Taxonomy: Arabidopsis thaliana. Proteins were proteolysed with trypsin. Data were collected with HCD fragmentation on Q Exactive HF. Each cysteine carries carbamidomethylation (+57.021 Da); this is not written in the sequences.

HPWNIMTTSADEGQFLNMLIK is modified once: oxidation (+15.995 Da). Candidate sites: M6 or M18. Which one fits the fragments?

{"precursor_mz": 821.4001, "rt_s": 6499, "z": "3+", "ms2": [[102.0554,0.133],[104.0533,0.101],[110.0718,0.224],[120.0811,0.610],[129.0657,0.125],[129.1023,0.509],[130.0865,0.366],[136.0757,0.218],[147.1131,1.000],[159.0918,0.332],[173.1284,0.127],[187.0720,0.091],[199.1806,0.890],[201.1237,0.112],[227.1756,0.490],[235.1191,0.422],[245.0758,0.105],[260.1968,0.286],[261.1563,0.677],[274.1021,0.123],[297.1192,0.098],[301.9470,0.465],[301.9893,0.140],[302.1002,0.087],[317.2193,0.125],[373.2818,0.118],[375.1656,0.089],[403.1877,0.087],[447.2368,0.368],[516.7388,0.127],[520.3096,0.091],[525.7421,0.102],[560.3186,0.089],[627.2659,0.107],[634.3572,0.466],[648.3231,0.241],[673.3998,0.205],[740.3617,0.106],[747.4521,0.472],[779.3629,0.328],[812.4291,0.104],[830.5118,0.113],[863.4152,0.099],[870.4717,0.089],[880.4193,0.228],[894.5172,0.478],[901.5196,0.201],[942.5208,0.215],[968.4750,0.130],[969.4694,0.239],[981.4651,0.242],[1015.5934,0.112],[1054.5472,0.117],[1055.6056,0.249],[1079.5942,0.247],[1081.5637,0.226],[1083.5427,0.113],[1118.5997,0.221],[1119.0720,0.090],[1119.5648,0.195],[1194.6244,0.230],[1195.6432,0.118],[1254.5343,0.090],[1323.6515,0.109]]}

Site = M18; peptide = HPWNIMTTSADEGQFLNM[+15.9949]LIK. There is a fit between y5 at 634.3572, y6 at 747.4521 and y7 at 894.5172 and M18, and none between y5 at 634.3572, y6 at 747.4521 and y7 at 894.5172 and M6.

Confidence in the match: 99%
Annotated peaks: 102.0554 = Imm-E, 104.0533 = Imm-M, 110.0718 = Imm-H, 120.0811 = Imm-F, 129.1023 = y1-18, 130.0865 = y1-17, 147.1131 = y1, 159.0918 = Imm-W, 187.0720 = internal AD, 199.1806 = internal LI-28, 227.1756 = internal LI, 235.1191 = b2, 245.0758 = internal DE, 260.1968 = y2, 274.1021 = internal SAD, 302.1002 = internal DEG, 373.2818 = y3, 403.1877 = b3-18, 520.3096 = y4, 525.7421 = b9-18(2+), 634.3572 = y5, 648.3231 = b5, 747.4521 = y6, 779.3629 = b6, 830.5118 = y7-64, 880.4193 = b7, 894.5172 = y7, 981.4651 = b8, 1015.5934 = y9-64, 1079.5942 = y9, 1254.5343 = b11, 1323.6515 = y11